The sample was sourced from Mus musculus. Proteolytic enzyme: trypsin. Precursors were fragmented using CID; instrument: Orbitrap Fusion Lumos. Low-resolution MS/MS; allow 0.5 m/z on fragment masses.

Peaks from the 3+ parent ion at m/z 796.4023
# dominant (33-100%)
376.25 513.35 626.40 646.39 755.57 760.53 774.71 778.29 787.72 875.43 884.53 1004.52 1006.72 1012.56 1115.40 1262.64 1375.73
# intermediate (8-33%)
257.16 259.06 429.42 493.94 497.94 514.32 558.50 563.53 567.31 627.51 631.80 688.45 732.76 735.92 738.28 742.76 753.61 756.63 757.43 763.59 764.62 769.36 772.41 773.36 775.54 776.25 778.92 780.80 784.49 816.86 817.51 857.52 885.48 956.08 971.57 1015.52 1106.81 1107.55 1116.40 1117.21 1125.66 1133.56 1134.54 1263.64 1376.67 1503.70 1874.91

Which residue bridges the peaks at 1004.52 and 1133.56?
Observed difference: 129.04. Matching residue: glutamate (E). Residue mass: 129.04.

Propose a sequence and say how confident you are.
1. (tmt)-SEAEQTEEELQEEIHK(tmt) - high, 99%

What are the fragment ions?
257.16,y2++
376.25,y1
513.35,y2
514.32,y2 M+1
558.50,b8-H2O++
563.53,y7++
567.31,b8++
626.40,y3
631.80,b9++
646.39,b4
688.45,b10++
755.57,y4
756.63,y4 M+1
816.86,b12++
857.52,b6-H2O
875.43,b6
884.53,y5
885.48,y5 M+1
971.57,y14++
1004.52,b7
1006.72,b15++
1012.56,y6
1125.66,y7
1133.56,b8
1134.54,b8 M+1
1262.64,b9
1263.64,b9 M+1
1375.73,b10
1376.67,b10 M+1
1503.70,b11
1874.91,b14

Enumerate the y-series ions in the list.
y1, y2, y3, y4, y5, y6, y7 and y14.

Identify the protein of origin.
Mitochondrial Rho GTPase 2 (Rhot2, Q8JZN7), residues 59 to 74.